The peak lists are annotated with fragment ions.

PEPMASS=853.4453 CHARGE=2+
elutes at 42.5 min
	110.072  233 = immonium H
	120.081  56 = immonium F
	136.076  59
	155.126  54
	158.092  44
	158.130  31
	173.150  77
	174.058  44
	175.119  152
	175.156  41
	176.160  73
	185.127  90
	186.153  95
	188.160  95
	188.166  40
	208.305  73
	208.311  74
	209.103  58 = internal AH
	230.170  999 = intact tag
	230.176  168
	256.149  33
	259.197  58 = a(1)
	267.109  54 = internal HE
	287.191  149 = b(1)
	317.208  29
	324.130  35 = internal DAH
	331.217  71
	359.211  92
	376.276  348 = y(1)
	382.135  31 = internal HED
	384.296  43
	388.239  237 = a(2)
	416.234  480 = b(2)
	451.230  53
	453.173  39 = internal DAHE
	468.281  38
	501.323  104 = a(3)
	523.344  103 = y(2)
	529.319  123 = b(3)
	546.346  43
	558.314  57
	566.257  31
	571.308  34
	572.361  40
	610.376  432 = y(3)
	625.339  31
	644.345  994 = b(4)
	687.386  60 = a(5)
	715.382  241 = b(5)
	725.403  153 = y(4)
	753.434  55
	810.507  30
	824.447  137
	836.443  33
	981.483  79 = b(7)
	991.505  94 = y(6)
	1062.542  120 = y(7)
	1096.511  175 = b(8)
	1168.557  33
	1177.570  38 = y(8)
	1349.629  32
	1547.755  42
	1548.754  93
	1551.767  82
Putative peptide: (+229.16)-GEIDAHEDSFK(+229.16)
How sure: 0.99
Modified residues: a TMT 6/10/11-plex tag on the N-terminus and a TMT 6/10/11-plex tag on K11; Formula: C69[13C]8H118N16[15N]2O25; Calculated mass: 1704.8725 Da; Mass error: +2.1 ppm; Intensity explained: 70%; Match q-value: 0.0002; Protein match: Spectrin alpha chain, non-erythrocytic 1 (SPTAN1, Q13813); Species: Homo sapiens; Measured neutral mass: 1704.876 Da; Order taken from the database: H6-E7

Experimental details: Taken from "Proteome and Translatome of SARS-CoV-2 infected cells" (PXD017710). Organism(s): Homo sapiens. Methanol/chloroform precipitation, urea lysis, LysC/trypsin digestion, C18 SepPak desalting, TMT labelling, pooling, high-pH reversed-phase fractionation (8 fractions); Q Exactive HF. Conditions of this sample: run type: fraction series; material: cells; fraction: 1. Proteins were subjected to digestion with trypsin. Fragmentation: HCD; instrument: Q Exactive HF.